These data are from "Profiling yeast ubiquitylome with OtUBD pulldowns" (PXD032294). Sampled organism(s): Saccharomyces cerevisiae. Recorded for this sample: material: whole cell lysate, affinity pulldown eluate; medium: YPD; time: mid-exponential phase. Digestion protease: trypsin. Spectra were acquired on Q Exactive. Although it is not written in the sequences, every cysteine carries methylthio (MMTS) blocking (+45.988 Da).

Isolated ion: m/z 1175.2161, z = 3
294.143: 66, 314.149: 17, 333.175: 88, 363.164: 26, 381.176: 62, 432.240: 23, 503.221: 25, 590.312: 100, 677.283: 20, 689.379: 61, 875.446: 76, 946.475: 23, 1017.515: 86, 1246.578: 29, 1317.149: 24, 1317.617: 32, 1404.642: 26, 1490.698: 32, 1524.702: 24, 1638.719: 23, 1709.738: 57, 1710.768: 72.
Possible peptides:
  (ac)-ATPSFGNSSPQLTFTHVANFMNDAAADVSAVDAK - fairly confident
Monoisotopic mass: 3522.6362 Da | From protein: Nucleoporin NUP188 (NUP188, P52593) | Residues: 2-35 | Organism: Saccharomyces cerevisiae | Order not shown by the fragments: A1-S9, P10-V17, F20-M21, N22-D23, A26-D27, S29-A30, D32-K34
Ion assignments:
294.143: 66 b3-H2O, 314.149: 17 none, 333.175: 88 y3, 363.164: 26 none, 381.176: 62 b4-H2O, 432.240: 23 y4, 503.221: 25 int PSFGN, 590.312: 100 y6, 677.283: 20 none, 689.379: 61 y7, 875.446: 76 y9, 946.475: 23 y10, 1017.515: 86 y11, 1246.578: 29 y13, 1317.149: 24 y25++, 1317.617: 32 none, 1404.642: 26 none, 1490.698: 32 none, 1524.702: 24 y15, 1638.719: 23 y16, 1709.738: 57 y17, 1710.768: 72 none.